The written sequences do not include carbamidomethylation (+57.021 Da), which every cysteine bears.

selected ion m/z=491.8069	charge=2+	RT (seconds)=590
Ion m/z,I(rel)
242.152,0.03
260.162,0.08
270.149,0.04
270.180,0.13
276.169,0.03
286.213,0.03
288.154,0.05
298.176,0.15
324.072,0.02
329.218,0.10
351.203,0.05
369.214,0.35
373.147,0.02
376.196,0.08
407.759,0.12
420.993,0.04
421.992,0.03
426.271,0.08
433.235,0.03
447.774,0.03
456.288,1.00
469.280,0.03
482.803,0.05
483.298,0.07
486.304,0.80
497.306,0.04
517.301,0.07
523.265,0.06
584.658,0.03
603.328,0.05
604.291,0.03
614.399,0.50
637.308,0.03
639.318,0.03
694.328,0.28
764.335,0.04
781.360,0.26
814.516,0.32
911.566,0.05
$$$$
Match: APK[Lactyl]KPLTR, probability 75%
Peaks accounted for:
m/z 270.180: internal PK[Lactyl]-CO
m/z 276.169: y2
m/z 298.176: internal PK[Lactyl]
m/z 329.218: internal K[Lactyl]K
m/z 351.203: b3-H2O
m/z 369.214: b3
m/z 407.759: y6 2+
m/z 426.271: internal PK[Lactyl]K
m/z 447.774: y7-NH3 2+
m/z 456.288: y7 2+
m/z 469.280: y4-NH3
m/z 482.803: parent-H2O 2+
m/z 483.298: parent-NH3 2+
m/z 486.304: y4
m/z 497.306: b4
m/z 614.399: y5
m/z 814.516: y6
m/z 911.566: y7

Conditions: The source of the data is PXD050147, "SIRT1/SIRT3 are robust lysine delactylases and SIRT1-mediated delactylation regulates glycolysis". Species of origin: Homo sapiens. The study asks whether the sirtuins SIRT1 and SIRT3 remove lysine lactylation (Kla) and which proteins they target. Proteins from wild-type, SIRT1 knockout and SIRT3 knockout HepG2 cells were digested, and lactylated or acetylated peptides were enriched with pan-specific antibodies and quantified. The sample: strain: HepG2; material: cells; health: hepatoblastoma; genotype: wild type; extract: lysine lactylation peptide enrichment (pan anti-Kla). The proteins were cleaved with trypsin. Peptides were fragmented with HCD and the spectra were recorded on Q Exactive HF.